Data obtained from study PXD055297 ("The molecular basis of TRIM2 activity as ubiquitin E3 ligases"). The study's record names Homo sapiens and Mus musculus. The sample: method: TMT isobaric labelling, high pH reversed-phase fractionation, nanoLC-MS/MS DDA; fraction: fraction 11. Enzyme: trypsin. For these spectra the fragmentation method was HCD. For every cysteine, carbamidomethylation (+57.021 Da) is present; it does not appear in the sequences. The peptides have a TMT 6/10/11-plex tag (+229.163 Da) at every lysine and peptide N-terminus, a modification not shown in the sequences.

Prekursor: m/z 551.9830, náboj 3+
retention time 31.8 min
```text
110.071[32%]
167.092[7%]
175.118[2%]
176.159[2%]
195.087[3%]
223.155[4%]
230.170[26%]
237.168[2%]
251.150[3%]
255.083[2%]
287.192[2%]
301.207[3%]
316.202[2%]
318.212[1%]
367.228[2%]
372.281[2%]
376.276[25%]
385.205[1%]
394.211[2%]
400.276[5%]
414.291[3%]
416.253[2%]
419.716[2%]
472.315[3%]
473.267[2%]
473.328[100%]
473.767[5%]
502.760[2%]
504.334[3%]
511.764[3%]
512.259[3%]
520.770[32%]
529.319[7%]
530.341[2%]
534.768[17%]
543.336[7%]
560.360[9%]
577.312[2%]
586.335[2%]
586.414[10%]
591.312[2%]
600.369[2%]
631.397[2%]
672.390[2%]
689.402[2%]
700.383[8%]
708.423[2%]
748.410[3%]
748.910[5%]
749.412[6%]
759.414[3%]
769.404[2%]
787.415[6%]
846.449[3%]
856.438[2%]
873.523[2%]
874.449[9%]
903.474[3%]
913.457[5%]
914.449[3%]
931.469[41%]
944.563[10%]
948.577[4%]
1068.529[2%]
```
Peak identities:
* 110.07 = imm(H)
* 167.09 = int(GH-CO)
* 195.09 = int(GH)
* 223.16 = int(HL-CO)
* 230.17 = whole tag
* 237.17 = y2++
* 251.15 = int(HL)
* 287.19 = b1+
* 372.28 = a2+
* 376.28 = y1+
* 400.28 = b2+
* 473.33 = y2+
* 529.32 = b3+
* 534.77 = b9++
* 586.34 = b4+
* 586.41 = y3+
* 591.31 = b10++
* 672.39 = a5+
* 700.38 = b5+
* 769.40 = b6-H2O+
* 787.42 = b6+
* 846.45 = a7+
* 856.44 = b7-H2O+
* 874.45 = b7+
* 903.47 = a8+
* 913.46 = b8-H2O+
* 914.45 = b8-NH3+
* 931.47 = b8+
* 1068.53 = b9+
Best match: GIEGNSSGHLPK
Estimated confidence: 0.99
Modified residues: only the fixed ones
Elemental formula: C66[13C]8H122N18[15N]2O22
Monoisotopic mass: 1652.9252 Da
Precursor mass error: +1.2 ppm
Intensity explained: 71%
Source protein: Zinc finger C2HC domain-containing protein 1A (Zc2hc1a, Q8BJH1)
Location: 286-297
Protein's organism: Mus musculus